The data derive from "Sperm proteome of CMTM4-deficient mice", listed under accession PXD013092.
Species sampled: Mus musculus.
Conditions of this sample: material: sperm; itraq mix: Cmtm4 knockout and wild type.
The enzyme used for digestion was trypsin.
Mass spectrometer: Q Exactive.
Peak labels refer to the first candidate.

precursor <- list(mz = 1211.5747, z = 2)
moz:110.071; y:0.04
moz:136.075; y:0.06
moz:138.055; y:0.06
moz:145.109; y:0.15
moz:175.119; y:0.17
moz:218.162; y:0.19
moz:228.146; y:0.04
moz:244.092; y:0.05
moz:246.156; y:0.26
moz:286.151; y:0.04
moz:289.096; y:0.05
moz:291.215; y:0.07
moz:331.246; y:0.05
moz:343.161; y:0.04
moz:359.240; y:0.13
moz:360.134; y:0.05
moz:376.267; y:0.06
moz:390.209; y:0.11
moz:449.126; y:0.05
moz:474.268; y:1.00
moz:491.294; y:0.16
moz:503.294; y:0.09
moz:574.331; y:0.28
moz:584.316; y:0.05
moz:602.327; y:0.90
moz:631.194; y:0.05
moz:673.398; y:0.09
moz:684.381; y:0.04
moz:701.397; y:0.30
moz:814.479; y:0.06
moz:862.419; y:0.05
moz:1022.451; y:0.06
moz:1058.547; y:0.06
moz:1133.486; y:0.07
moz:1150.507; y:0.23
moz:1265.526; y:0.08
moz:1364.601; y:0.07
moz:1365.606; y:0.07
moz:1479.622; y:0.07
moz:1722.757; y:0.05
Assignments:
  175.119 y1 +R
  390.209 y3 +SQ
  503.294 y4 +L
  574.331 y5 +A
  862.419 y7 +C(cam)Q
  1022.451 y8 +C(cam)
  1150.507 y9 +Q
  1265.526 y10 +D
  1364.601 y11 +V
  1479.622 y12 +D
  246.156 b1 +(itraq4)-T
  359.240 b2 +L
  474.268 b3 +D
  602.327 b4 +Q
  701.397 b5 +V
  814.479 b6 +L
  1058.547 b8 +ED
  286.151 y2-NH3
  1133.486 y9-NH3
  584.316 b4-H2O
  218.162 a1
  331.246 a2
  673.398 a5
  244.092 int(DQ)
  289.096 int(QC(cam))
  343.161 int(DQV)
  360.134 int(C(cam)QA)
  449.126 int(QC(cam)C(cam))
  145.109 tag ion
  1365.606 y11 iso1
Rank 1: (itraq4)-TLDQVLEDVDQC(cam)C(cam)QALSQR
Reliability: 99%
Modified residues: an iTRAQ 4-plex tag on the N-terminus, carbamidomethylation on C12 and carbamidomethylation on C13 | Chemical formula: C95[13C]3H164N29[15N]O37S2 | Calculated monoisotopic mass: 2421.1386 Da | Precursor mass error: -1.6 ppm | Matched intensity: 88% | Bonds covered: 16 of 18 | Protein's organism: Mus musculus | Measured neutral mass: 2421.135 Da | Stretches of unproven order: C13-Q14, S17-Q18